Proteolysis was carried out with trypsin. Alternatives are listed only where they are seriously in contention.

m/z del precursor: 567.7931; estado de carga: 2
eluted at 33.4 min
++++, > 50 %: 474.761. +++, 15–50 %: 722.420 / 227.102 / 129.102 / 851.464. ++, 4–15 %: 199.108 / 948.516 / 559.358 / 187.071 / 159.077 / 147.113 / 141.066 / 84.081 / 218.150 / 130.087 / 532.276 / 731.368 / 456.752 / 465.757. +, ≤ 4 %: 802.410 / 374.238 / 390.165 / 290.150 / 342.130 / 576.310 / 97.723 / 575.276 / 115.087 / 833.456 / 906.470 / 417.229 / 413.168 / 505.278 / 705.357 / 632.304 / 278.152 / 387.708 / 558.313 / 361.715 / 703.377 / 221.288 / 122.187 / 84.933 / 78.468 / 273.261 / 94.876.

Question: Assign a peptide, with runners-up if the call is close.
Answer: ADPEYGKGVAK, probability 0.99

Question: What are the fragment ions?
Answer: {"147.113": "y1 +K", "218.150": "y2 +A", "374.238": "y4 +GV", "559.358": "y6 +GK", "722.420": "y7 +Y", "361.715": "y7++", "851.464": "y8 +E", "948.516": "y9 +P", "474.761": "y9++", "532.276": "y10++ +D", "187.071": "b2 +AD", "413.168": "b4 +PE", "129.102": "y1-H2O", "130.087": "y1-NH3", "833.456": "y8-H2O", "417.229": "y8-H2O++", "465.757": "y9-H2O++", "159.077": "a2", "199.108": "int PE-CO", "227.102": "int PE", "342.130": "int DPE", "390.165": "int PEY", "632.304": "int PEYGKG", "84.081": "K-NH3 immonium"}

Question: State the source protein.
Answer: Catalase (katA, Q9L4S1), residues 471 to 481; the same sequence is also encoded elsewhere (other genes: 4).

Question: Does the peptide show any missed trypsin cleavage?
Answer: 1, after K7.